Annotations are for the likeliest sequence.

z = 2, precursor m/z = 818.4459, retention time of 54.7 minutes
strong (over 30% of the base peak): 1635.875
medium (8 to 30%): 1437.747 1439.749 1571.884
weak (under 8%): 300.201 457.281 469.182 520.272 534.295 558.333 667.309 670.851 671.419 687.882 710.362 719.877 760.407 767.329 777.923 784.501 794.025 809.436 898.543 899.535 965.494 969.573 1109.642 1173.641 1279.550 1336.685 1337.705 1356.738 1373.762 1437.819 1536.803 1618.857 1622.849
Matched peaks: 457.28 = y4, 558.33 = y5, 671.42 = y6, 784.50 = y7, 898.54 = y8, 969.57 = y9, 1173.64 = y11, 1336.69 = y12, 1437.75 = y13, 1536.80 = y14, 520.27 = b5, 667.31 = b6, 965.49 = b9, 1109.64 = y11-CH4SO, 710.36 = y13-H2O(2+), 760.41 = y14-NH3(2+), 809.44 = precursor-H2O(2+), 1635.88 = precursor
First choice: VVTYGM(ox)ANLLTGPKR
Estimated probability: 0.99
Competing matches: none close
PTMs: oxidation on M6
Chemical formula: C72H122N20O21S
Theoretical neutral mass: 1634.8814 Da
Mass error: -2.5 ppm
Share of listed intensity explained: 72%
Cleavages seen: 11 of 14
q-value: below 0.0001
Protein's organism: Homo sapiens
Order taken from the database: G12-R15

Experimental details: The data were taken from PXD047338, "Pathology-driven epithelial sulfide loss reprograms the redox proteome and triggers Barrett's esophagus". The sample under study is from Homo sapiens. Sample details: material: esophageal biopsy. Enzymatic digestion was performed using trypsin. Instrument = timsTOF Pro 2.